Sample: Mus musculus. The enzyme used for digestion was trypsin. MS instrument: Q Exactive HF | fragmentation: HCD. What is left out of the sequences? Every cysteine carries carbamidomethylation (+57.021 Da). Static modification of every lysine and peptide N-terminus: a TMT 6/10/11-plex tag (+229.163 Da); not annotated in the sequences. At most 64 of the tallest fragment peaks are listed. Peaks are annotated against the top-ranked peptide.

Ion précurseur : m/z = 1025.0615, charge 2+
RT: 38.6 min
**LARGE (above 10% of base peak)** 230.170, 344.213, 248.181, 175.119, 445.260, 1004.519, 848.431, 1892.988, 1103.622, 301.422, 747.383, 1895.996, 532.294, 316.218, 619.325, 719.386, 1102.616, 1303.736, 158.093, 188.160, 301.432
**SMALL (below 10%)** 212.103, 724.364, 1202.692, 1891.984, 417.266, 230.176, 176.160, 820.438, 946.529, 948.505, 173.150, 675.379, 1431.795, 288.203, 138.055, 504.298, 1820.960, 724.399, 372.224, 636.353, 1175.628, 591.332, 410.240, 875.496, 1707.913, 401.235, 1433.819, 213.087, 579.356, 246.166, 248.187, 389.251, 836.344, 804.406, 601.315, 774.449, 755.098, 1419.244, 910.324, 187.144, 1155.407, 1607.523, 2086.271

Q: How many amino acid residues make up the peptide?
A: Its length is 18 residues.

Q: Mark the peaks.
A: y1-NH3 (158.09), y1 (175.12), tag ion (230.17), y2 (288.20), a1 (316.22), b1 (344.21), y3-NH3 (372.22), y3 (389.25), a2 (417.27), b2 (445.26), a3 (504.30), b3 (532.29), a4 (591.33), b4-H2O (601.32), b4 (619.33), y6 (675.38), a5 (719.39), b5 (747.38), y7 (774.45), a6 (820.44), b6 (848.43), y8 (875.50), y9 (946.53), b8 (1004.52), y11 (1102.62), y11 isotope (1103.62)

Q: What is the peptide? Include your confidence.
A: NTSSQTVGVATVGTQTIR (prob. 0.99)

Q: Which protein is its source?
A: Microtubule cross-linking factor 2 (Mtcl2, E1U8D0), residues 1362 to 1379.

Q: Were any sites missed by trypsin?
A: No, none.

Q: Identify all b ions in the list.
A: b1, b2, b3, b4, b5, b6 and b8.

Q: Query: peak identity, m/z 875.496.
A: It is y8 at m/z 875.496: the last 8 residues (TVGTQTIR), charge 1+.